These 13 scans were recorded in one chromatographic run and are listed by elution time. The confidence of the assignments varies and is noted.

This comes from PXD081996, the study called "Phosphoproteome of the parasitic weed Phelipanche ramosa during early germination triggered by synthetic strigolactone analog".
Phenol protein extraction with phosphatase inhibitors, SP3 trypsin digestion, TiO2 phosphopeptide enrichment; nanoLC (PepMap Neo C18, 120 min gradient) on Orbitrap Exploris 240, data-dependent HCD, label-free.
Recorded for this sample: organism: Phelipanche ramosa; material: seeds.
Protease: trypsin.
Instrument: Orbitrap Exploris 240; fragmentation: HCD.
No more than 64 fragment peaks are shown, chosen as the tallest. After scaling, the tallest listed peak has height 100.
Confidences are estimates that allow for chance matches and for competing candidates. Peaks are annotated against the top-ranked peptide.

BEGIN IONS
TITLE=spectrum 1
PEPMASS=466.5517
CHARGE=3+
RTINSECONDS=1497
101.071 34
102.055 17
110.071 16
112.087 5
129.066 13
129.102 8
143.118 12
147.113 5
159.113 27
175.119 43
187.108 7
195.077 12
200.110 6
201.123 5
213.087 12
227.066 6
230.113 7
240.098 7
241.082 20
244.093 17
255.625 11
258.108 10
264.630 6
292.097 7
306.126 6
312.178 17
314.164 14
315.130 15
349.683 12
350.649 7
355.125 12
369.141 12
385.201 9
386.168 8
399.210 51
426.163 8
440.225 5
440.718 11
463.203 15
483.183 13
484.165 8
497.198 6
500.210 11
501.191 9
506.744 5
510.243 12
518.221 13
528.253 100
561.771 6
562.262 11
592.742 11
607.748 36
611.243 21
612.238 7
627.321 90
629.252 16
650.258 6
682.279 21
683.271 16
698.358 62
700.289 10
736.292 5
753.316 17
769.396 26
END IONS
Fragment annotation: nothing assigned
Best candidate: unidentified

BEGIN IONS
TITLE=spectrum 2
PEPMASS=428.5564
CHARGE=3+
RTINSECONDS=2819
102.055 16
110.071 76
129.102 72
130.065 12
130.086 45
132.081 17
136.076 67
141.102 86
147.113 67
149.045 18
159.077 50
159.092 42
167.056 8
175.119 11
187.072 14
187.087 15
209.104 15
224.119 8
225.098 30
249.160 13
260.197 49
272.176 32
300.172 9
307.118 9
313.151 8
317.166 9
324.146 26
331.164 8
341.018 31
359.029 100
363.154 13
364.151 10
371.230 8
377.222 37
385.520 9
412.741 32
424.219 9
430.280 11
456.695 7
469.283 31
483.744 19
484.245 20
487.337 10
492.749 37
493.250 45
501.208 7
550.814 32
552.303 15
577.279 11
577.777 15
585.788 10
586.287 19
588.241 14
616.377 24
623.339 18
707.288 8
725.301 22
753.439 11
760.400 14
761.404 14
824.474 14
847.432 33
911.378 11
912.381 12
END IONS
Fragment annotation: 147.113 (y1), 552.303 (y4), 623.339 (y5), 760.400 (y6), 847.432 (y7), 424.219 (y7(2+)), 492.749 (y8(2+)), 585.788 (y9(2+)), 300.172 (b2), 331.164 (b5(2+)), 129.102 (y1-H2O), 130.086 (y1-NH3), 371.230 (y3-H2O), 483.744 (y8-H2O(2+)), 577.279 (y9-NH3(2+)), 272.176 (a2), 110.071 (Imm-H), 136.076 (Imm-Y), 159.092 (Imm-W), 484.245 (y8-H2O(2+) isotope), 493.250 (y8(2+) isotope), 577.777 (y9-NH3(2+) isotope)
Best candidate: LWHSHAYE[+14.0157]VK (low, 40%)

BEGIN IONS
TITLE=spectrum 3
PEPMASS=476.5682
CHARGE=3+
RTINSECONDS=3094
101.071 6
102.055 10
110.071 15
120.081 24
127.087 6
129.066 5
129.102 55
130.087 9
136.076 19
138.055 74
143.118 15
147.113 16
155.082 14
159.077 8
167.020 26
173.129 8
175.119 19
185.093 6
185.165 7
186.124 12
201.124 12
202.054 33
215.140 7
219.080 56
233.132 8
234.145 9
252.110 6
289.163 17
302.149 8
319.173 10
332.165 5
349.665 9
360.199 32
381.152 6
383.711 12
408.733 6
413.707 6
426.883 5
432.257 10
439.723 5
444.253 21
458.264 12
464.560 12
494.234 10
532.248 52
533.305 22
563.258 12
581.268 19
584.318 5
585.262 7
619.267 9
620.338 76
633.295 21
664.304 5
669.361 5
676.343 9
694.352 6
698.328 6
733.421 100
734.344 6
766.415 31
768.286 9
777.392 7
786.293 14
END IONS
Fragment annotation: 175.119 (y1), 289.163 (y3), 360.199 (y4), 532.248 (y6), 633.295 (y7), 734.344 (y8), 252.110 (b3), 381.152 (b4), 494.234 (b5), 581.268 (b6), 694.352 (b7), 563.258 (b6-H2O), 676.343 (b7-H2O), 777.392 (b8-H2O), 439.723 (b9-H2O(2+)), 102.055 (Imm-E), 110.071 (Imm-H)
Best candidate: GGHELSLTTGN[+0.9840]AGGR (very high, 98%)
Error: +1.9 ppm; Bonds covered: 10 of 14; Order not shown by the fragments: G1-H3, G10-N11

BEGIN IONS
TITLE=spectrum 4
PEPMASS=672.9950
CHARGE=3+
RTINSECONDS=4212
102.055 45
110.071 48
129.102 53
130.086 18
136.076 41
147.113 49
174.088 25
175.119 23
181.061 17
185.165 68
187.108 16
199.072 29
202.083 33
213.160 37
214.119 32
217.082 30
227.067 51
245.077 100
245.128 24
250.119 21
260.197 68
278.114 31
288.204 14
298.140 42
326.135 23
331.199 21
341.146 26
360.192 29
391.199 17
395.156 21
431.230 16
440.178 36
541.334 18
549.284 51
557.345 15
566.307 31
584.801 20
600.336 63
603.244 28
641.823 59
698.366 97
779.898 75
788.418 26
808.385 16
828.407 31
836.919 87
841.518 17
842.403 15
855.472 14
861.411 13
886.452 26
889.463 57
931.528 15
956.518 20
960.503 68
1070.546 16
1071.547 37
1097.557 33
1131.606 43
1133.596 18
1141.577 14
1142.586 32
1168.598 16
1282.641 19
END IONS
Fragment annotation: 147.113 (y1), 260.197 (y2), 600.336 (y6), 788.418 (y8), 889.463 (y9), 960.503 (y10), 1097.557 (y11), 549.284 (y11(2+)), 1168.598 (y12), 584.801 (y12(2+)), 1282.641 (y13), 641.823 (y13(2+)), 698.366 (y14(2+)), 779.898 (y15(2+)), 836.919 (y16(2+)), 886.452 (y17(2+)), 245.077 (b2), 129.102 (y1-H2O), 130.086 (y1-NH3), 828.407 (y16-NH3(2+)), 227.067 (b2-H2O), 326.135 (b3-H2O), 440.178 (b4-H2O), 603.244 (b5-H2O), 102.055 (a1), 217.082 (a2), 214.119 (int. VN), 250.119 (int. NY-CO), 278.114 (int. NY), 341.146 (int. PAGD), 391.199 (int. NYI), 110.071 (Imm-H), 136.076 (Imm-Y)
Best candidate: EDVNYINAHATSTPAGDLK picked at isotope +1 (very high, 99%)
Bonds covered: 13 of 18; Order not shown by the fragments: E1-D2, S12-T13, P14-D17

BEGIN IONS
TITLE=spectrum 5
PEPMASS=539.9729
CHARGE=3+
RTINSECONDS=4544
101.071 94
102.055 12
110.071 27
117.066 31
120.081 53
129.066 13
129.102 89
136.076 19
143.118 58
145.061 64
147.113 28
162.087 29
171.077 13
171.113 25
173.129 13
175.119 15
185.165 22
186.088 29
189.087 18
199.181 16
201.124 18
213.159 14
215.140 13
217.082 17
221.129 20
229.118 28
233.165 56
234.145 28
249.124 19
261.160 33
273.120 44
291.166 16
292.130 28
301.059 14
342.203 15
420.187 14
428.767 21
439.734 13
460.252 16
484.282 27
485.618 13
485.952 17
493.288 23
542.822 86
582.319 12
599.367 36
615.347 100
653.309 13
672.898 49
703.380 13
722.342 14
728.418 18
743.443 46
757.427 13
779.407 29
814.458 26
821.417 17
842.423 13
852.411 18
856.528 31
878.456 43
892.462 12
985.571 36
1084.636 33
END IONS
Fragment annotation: 147.113 (y1), 856.528 (y8), 428.767 (y8(2+)), 985.571 (y9), 493.288 (y9(2+)), 1084.636 (y10), 542.822 (y10(2+)), 599.367 (y11(2+)), 672.898 (y12(2+)), 145.061 (b2), 273.120 (b3), 420.187 (b4), 129.102 (y1-H2O), 484.282 (y9-H2O(2+)), 728.418 (y13-NH3(2+)), 117.066 (a2), 342.203 (int. IVE), 101.071 (Imm-Q), 102.055 (Imm-E), 120.081 (Imm-F)
Best candidate: SGQFIVEVKPQGVTK picked at isotope +1 (very high, 99%)
Bonds covered: 7 of 14; Order not shown by the fragments: S1-G2, V8-T14

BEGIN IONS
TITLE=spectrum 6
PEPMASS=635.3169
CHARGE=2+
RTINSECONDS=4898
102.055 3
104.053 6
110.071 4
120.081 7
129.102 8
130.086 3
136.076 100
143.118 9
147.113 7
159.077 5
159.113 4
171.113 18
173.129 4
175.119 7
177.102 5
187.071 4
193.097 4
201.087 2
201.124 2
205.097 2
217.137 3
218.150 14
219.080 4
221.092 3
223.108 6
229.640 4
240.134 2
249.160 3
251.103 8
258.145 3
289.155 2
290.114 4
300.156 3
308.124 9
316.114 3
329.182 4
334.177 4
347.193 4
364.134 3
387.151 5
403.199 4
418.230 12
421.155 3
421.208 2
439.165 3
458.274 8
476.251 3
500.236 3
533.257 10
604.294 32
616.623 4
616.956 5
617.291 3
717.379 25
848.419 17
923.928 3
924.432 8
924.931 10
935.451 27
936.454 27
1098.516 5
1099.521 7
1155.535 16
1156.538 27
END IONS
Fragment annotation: 147.113 (y1), 218.150 (y2), 347.193 (y3), 418.230 (y4), 533.257 (y5), 604.294 (y6), 717.379 (y7), 848.419 (y8), 935.451 (y9), 1098.516 (y10), 1155.535 (y11), 171.113 (b2), 334.177 (b3), 421.208 (b4), 129.102 (y1-H2O), 130.086 (y1-NH3), 201.124 (y2-NH3), 329.182 (y3-H2O), 403.199 (b4-H2O), 143.118 (a2), 159.077 (int. AD-CO), 187.071 (int. AD), 193.097 (int. GY-CO), 201.087 (int. AE), 219.080 (int. SM), 221.092 (int. GY), 223.108 (int. YS-CO), 251.103 (int. YS), 290.114 (int. GYS-H2O), 300.156 (int. IAD), 308.124 (int. GYS), 316.114 (int. DAE), 387.151 (int. ADAE), 439.165 (int. GYSM), 102.055 (Imm-E), 104.053 (Imm-M), 136.076 (Imm-Y), 936.454 (y9 isotope), 1099.521 (y10 isotope), 1156.538 (y11 isotope)
Best candidate: IGYSMIADAEAK picked at isotope +1 (very high, 99%)
Bonds covered: 11 of 11; Order not shown by the fragments: none

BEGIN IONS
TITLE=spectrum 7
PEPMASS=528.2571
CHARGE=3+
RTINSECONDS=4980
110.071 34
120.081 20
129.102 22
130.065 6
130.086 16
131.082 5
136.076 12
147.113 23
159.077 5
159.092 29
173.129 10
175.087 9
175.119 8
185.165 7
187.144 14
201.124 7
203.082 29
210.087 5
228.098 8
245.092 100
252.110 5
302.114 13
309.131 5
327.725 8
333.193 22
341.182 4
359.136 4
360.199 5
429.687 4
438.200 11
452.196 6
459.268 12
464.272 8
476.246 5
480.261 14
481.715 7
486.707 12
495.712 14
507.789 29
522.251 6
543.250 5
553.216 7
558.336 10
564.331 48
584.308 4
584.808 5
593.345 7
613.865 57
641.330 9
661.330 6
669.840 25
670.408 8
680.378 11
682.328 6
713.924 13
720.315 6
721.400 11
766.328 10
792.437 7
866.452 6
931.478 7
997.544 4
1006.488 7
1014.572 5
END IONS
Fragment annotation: 147.113 (y1), 333.193 (y2), 480.261 (y3), 593.345 (y4), 680.378 (y5), 931.478 (y7), 584.308 (y9(2+)), 641.330 (y11(2+)), 669.840 (y12(2+)), 245.092 (b2), 302.114 (b3), 359.136 (b4), 553.216 (b6), 766.328 (b8), 452.196 (b9(2+)), 495.712 (b10(2+)), 129.102 (y1-H2O), 130.086 (y1-NH3), 661.330 (y12-NH3(2+)), 486.707 (b10-H2O(2+)), 543.250 (b11-H2O(2+)), 522.251 (p-H2O(3+)), 173.129 (int. SI-CO), 201.124 (int. SI), 252.110 (int. NH), 309.131 (int. GGGH), 110.071 (Imm-H), 120.081 (Imm-F), 159.092 (Imm-W), 584.808 (y9(2+) isotope)
Best candidate: FN[-17.0265]GGGHVNHSIFWK (moderate, 75%)

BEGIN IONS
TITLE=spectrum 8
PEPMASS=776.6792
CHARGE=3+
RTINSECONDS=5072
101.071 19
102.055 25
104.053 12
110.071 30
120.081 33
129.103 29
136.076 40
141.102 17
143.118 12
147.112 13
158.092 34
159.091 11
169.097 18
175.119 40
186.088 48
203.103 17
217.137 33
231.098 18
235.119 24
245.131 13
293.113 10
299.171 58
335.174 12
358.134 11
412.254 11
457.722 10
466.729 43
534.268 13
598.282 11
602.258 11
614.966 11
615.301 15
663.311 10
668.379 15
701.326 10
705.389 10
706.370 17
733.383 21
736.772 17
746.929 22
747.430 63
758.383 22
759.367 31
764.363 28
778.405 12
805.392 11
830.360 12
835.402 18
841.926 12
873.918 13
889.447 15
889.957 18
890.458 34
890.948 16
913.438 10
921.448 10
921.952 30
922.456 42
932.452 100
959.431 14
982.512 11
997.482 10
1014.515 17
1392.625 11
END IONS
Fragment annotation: 147.112 (y1), 335.174 (y3), 534.268 (y5), 663.311 (y6), 764.363 (y7), 835.402 (y8), 932.452 (y9), 466.729 (y9(2+)), 245.131 (b2), 602.258 (b6), 701.326 (b7), 830.360 (b8), 129.103 (y1-H2O), 457.722 (y9-H2O(2+)), 217.137 (a2), 358.134 (int. NDGA), 598.282 (int. PATEAQ), 101.071 (Imm-Q), 102.055 (Imm-E), 104.053 (Imm-M), 136.076 (Imm-Y)
Best candidate: MLNDGAVEYEDGVPATEAQMGK picked at isotope +3 (high, 90%)
Bonds covered: 11 of 21; Order not shown by the fragments: M1-L2, N3-A6, Y9-V13, A18-Q19, M20-G21

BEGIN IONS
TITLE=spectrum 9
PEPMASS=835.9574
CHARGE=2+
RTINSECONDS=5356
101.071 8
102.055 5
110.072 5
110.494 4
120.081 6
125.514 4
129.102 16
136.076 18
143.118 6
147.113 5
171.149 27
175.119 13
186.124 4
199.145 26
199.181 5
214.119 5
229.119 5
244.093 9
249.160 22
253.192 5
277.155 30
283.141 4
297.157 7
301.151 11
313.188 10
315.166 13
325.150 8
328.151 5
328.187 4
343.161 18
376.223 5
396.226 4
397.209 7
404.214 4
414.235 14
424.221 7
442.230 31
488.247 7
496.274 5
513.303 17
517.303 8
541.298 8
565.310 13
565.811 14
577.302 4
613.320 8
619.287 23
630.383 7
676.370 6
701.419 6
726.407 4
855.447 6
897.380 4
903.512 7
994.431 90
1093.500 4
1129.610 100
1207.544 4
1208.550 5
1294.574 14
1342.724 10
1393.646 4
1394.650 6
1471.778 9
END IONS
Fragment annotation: 147.113 (y1), 404.214 (y3), 517.303 (y4), 630.383 (y5), 701.419 (y6), 903.512 (y8), 1129.610 (y10), 565.310 (y10(2+)), 1342.724 (y13), 1471.778 (y14), 199.145 (b2), 328.187 (b3), 442.230 (b5), 541.298 (b6), 129.102 (y1-H2O), 424.221 (b5-H2O), 171.149 (a2), 414.235 (a5), 513.303 (a6), 214.119 (int. GGV), 244.093 (int. EGG), 328.151 (int. PET), 343.161 (int. VEGG), 613.320 (int. PETTAL), 101.071 (Imm-Q), 102.055 (Imm-E), 565.811 (y10(2+) isotope)
Best candidate: VVEGGVPETTALLEQK picked at isotope +1 (very high, 99%)
Bonds covered: 10 of 15; Order not shown by the fragments: P7-E8, E14-Q15

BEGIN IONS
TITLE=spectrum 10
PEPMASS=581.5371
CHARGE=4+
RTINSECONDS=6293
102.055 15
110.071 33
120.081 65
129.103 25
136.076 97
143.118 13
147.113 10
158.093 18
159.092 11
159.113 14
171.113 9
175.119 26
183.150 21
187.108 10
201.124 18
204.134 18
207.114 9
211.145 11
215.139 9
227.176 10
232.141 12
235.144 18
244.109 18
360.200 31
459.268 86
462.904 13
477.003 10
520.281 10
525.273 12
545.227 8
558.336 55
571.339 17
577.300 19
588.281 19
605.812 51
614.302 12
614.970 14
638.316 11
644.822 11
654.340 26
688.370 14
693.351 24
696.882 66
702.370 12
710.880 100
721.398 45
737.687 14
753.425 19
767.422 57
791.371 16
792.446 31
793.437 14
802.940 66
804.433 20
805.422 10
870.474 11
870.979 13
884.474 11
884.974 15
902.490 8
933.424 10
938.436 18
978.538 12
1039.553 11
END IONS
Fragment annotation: 147.113 (y1), 204.134 (y2), 933.424 (y8), 588.281 (y10(2+)), 644.822 (y11(2+)), 693.351 (y12(2+)), 791.371 (b6), 938.436 (b7), 129.103 (y1-H2O), 187.108 (y2-NH3), 102.055 (Imm-E), 120.081 (Imm-F), 136.076 (Imm-Y)
Best candidate: INDRYEFPLQ[+0.9840]LDLDRDDGK (low, 45%) / INDRYEFPIQ[+0.9840]LDLDRDDGK (low, 45%)

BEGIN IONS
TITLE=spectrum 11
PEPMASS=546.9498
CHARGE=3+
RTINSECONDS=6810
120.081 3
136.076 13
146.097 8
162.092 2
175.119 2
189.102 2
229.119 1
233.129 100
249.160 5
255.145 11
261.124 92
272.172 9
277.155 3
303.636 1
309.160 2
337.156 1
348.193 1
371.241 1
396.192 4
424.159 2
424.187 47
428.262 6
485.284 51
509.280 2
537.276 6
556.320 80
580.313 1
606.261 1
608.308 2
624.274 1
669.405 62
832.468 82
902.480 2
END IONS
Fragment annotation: 902.480 (y8), 424.159 (b4), 624.274 (b6), 606.261 (b6-H2O), 303.636 (b6-H2O(2+))
Best candidate: HN[+0.9840]GNISLDDVIEIAK (low, 45%) / HNGN[+0.9840]ISLDDVIEIAK (very low, 5%)

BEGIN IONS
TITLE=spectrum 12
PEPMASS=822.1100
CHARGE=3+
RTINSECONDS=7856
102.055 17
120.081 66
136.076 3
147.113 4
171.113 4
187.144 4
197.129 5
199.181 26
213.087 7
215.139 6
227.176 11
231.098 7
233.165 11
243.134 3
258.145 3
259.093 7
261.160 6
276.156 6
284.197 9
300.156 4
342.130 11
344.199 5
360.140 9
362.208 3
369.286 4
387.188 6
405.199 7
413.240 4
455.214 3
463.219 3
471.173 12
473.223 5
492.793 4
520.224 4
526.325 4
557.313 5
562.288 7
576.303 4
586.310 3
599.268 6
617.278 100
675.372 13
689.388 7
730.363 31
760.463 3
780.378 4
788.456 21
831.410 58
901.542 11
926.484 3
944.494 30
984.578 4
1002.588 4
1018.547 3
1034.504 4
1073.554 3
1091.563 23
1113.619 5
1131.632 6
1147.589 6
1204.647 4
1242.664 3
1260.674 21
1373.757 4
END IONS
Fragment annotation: nothing assigned
Best candidate: no confident match

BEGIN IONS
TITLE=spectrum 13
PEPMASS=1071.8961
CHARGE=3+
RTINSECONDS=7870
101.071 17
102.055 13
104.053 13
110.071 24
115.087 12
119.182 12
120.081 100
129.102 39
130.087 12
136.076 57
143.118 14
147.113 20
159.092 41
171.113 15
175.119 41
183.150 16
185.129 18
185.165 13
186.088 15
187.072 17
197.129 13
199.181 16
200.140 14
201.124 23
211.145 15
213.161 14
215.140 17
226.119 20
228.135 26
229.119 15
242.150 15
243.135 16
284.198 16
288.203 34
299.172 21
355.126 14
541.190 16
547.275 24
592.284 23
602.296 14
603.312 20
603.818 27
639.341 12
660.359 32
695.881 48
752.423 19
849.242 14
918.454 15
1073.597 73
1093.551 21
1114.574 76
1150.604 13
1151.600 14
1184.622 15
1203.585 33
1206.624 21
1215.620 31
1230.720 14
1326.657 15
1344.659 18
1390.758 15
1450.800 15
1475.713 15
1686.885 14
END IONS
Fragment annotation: 175.119 (y1), 288.203 (y2), 603.312 (y5), 918.454 (y8), 1114.574 (y10), 1215.620 (y11), 1344.659 (y12), 229.119 (b2), 1093.551 (b9), 547.275 (b9(2+)), 1206.624 (b10), 603.818 (b10(2+)), 660.359 (b11(2+)), 1390.758 (b12), 695.881 (b12(2+)), 752.423 (b13(2+)), 1326.657 (y12-H2O), 201.124 (a2), 185.129 (int. LA), 187.072 (int. DA), 197.129 (int. PV), 242.150 (int. LQ), 101.071 (Imm-Q), 102.055 (Imm-E), 104.053 (Imm-M), 110.071 (Imm-H), 120.081 (Imm-F)
Best candidate: DIMQNHLLQILALFAM[+15.9949]ETPVSLDAEDIR picked at isotope +1 (high, 90%)
Bonds covered: 13 of 27; Order not shown by the fragments: D1-I2, M3-Q9, F14-M16, P19-V20, S21-D23, A24-D26